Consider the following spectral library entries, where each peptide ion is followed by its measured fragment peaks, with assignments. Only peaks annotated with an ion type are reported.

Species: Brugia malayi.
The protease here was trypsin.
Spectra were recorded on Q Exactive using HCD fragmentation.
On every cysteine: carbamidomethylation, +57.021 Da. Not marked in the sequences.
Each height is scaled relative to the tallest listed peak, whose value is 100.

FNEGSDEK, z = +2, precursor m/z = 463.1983
102.055 <3> imm E
120.081 <100> imm F
129.102 <11> y(1)-18
130.086 <6> y(1)-17
145.061 <1> internal GS
147.113 <7> y(1)
185.056 <2> internal SD-18
203.066 <1> internal SD
226.082 <1> internal NE-18
234.124 <2> a(2)
244.093 <3> internal NE
245.077 <2> internal DE
245.092 <7> b(2)-17
258.145 <14> y(2)-18
262.119 <11> b(2)
276.155 <12> y(2)
374.135 <1> b(3)-17
389.130 <1> internal EGSD
391.160 <1> b(3)
391.183 <2> y(3)
454.685 <4> parent-17^2
478.214 <4> y(4)
535.236 <12> y(5)
646.268 <3> y(6)-18
664.279 <15> y(6)
761.296 <7> y(7)-17
778.322 <11> y(7)
Match probability: 99%

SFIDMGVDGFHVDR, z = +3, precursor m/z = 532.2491
104.053 <12> imm M
110.071 <37> imm H
120.080 <68> imm F
129.102 <19> internal GV-28
157.096 <4> internal GV
158.092 <5> y(1)-17
175.118 <28> y(1)
189.068 <4> internal MG
201.122 <7> internal ID-28
207.112 <100> a(2)
209.139 <8> internal HV-28
219.079 <17> internal DM-28
229.117 <7> internal ID
235.107 <22> b(2)
237.133 <7> internal HV
247.073 <10> internal DM
263.639 <4> y(4)^2
272.123 <3> internal GVD
273.119 <3> y(2)-17
285.133 <3> internal FH
290.144 <6> y(2)
304.095 <10> internal DMG
342.155 <6> internal GFH
352.160 <2> internal HVD
365.683 <3> y(6)^2
389.212 <9> y(3)
423.198 <4> y(7)^2
441.222 <2> internal GFHV
457.181 <3> internal DGFH
472.728 <3> y(8)^2
501.242 <10> y(9)^2
509.244 <2> y(4)-17
526.272 <13> y(4)
566.761 <10> y(10)^2
624.274 <10> y(11)^2
673.336 <4> y(5)
680.815 <10> y(12)^2
730.360 <21> y(6)
827.371 <2> y(7)-18
845.386 <22> y(7)
944.449 <3> y(8)
1001.476 <10> y(9)
Match probability: 99%